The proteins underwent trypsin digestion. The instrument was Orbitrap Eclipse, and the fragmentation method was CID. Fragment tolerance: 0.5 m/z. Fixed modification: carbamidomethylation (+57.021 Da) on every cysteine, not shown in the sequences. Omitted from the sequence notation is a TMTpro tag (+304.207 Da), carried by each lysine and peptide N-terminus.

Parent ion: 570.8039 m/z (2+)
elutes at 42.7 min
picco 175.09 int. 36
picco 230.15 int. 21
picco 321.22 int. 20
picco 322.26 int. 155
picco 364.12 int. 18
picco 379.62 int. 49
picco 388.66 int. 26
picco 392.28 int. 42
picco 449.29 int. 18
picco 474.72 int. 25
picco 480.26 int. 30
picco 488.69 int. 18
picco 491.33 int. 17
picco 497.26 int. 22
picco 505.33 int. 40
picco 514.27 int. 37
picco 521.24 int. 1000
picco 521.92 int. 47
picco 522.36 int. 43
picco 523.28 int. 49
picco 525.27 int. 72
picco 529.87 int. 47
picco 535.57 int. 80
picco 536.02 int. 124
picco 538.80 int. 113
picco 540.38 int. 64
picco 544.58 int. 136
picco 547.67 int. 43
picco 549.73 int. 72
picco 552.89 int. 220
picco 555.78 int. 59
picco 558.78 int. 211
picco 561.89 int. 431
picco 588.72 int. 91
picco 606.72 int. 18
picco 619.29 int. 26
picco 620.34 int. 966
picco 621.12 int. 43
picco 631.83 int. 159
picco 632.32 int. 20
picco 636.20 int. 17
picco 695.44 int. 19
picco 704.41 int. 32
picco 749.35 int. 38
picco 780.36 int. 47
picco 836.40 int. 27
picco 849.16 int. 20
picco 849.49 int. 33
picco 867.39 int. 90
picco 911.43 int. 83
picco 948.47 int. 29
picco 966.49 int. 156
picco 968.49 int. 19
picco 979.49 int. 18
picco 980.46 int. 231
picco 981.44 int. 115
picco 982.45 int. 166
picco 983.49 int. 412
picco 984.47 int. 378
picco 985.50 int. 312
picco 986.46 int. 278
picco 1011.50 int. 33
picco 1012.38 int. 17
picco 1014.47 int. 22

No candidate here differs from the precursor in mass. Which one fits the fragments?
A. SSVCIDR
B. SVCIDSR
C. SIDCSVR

Choose C, SIDCSVR.

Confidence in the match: confident, 99%
What each peak is: 175.09: y1, 392.28: b1, 505.33: b2, 521.24: y4, 561.89: precursor-H2O^2, 619.29: y5-NH3, 620.34: b3, 749.35: y6, 780.36: b4, 849.49: b5-H2O, 867.39: b5, 948.47: b6-H2O, 966.49: b6